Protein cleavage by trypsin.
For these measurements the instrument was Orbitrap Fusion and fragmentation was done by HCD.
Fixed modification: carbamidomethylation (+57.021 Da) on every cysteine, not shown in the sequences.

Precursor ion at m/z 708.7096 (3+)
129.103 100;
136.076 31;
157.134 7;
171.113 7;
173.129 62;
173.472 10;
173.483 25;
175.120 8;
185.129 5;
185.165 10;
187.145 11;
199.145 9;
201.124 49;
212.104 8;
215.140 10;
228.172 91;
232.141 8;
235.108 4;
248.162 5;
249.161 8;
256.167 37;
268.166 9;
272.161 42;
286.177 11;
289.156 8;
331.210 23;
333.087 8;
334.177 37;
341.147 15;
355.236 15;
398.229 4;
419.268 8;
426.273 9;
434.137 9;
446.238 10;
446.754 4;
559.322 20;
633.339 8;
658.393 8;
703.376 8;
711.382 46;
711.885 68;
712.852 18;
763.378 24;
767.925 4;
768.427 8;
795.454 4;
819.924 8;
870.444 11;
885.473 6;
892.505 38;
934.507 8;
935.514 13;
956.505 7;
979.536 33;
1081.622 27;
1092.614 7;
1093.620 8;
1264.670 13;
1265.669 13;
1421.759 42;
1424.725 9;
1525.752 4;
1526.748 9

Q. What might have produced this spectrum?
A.
- TVALTLTCGDISPHVLDVGR (prob. 99%)

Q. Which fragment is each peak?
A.
  173.129 a2
  175.120 y1
  201.124 b2
  232.141 y2
  268.166 int ALT-18
  272.161 b3
  286.177 int ALT
  331.210 y3
  333.087 int CGD
  398.229 y7^2
  434.137 int TCGD
  446.238 y4
  446.754 y8^2
  559.322 y5
  658.393 y6
  712.852 y13^2
  763.378 y14^2
  795.454 y7
  819.924 y15^2
  870.444 y16^2
  892.505 y8
  979.536 y9
  1092.614 y10
  1093.620 y10 iso1
  1264.670 y12
  1265.669 y12 iso1
  1525.752 y14

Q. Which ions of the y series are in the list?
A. y1, y2, y3, y4, y5, y6, y7, y8, y9, y10, y12, y13, y14, y15 and y16.

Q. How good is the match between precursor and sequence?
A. Theoretical m/z 708.7088; mass error +1.2 ppm.

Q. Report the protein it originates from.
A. Conserved domain protein (DVU_0907, Q72DM2), residues 124 to 143.